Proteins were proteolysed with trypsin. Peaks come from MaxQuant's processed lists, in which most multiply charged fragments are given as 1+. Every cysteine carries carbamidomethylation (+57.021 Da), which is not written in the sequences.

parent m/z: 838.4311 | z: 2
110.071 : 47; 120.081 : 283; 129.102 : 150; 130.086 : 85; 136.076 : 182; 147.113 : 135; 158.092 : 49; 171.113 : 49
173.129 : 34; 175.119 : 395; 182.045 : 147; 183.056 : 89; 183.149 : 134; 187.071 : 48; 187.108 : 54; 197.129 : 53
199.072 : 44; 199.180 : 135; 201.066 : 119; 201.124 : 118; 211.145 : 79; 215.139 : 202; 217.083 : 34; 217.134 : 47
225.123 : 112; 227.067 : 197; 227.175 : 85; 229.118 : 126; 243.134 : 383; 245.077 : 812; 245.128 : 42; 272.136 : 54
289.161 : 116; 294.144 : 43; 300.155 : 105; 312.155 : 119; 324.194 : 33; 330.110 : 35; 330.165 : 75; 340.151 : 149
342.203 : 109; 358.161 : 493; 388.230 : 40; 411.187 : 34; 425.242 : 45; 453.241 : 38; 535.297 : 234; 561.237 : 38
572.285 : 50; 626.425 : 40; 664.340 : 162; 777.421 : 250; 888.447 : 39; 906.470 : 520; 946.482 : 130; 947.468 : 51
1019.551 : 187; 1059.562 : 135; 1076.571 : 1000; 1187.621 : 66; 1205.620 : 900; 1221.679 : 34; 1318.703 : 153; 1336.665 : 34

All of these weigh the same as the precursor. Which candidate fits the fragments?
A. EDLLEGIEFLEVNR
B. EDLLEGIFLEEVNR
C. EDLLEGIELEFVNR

C, which is EDLLEGIELEFVNR.

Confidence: 99%
Assignments: 120.081 = immonium F | 158.092 = y1-17 | 171.113 = int GI | 175.119 = y1 | 187.071 = int EG | 199.180 = int LL-28 | 201.124 = int DL-28 | 215.139 = int LE-28 | 217.083 = a2 | 225.123 = int LE-18 | 227.067 = b2-18 | 227.175 = int LL | 229.118 = int DL | 243.134 = int LE | 245.077 = b2 | 272.136 = y2-17 | 289.161 = y2 | 300.155 = int LEG | 330.165 = a3 | 340.151 = b3-18 | 342.203 = int DLL | 358.161 = b3 | 388.230 = y3 | 535.297 = y4 | 664.340 = y5 | 777.421 = y6 | 906.470 = y7 | 1019.551 = y8 | 1076.571 = y9 | 1205.620 = y10 | 1318.703 = y11